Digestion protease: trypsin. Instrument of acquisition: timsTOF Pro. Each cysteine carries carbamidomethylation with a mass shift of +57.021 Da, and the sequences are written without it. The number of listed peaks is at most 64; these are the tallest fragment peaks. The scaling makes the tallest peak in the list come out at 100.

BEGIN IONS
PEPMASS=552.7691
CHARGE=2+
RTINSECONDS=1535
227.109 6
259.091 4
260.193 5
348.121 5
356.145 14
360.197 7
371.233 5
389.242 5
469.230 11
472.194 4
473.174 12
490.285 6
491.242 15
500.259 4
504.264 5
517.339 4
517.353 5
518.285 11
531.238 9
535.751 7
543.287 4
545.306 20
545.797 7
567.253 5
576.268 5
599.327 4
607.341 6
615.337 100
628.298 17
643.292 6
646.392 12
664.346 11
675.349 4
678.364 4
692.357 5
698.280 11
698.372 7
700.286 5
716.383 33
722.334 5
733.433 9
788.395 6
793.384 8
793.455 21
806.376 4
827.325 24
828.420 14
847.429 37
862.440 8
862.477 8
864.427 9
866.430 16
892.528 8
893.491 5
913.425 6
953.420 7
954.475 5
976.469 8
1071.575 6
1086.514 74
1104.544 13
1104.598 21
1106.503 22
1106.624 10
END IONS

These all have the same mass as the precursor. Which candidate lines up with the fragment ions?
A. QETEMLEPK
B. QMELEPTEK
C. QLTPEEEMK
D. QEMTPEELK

QEMTPEELK, candidate D. The number of matched b and y ions is 2 for A, 2 for B, 1 for C and 7 for D.

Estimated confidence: high
Peaks accounted for: 615.337: y5, 847.429: y7, 716.383: y6, 827.325: b7-H2O, 356.145: internal PEE, 473.174: b4-NH3, 469.230: internal PEEL, 698.280: b6-H2O, 518.285: y4, 976.469: y8, 698.372: y6-H2O, 371.233: y3-H2O, 389.242: y3, 260.193: y2, 472.194: b4-H2O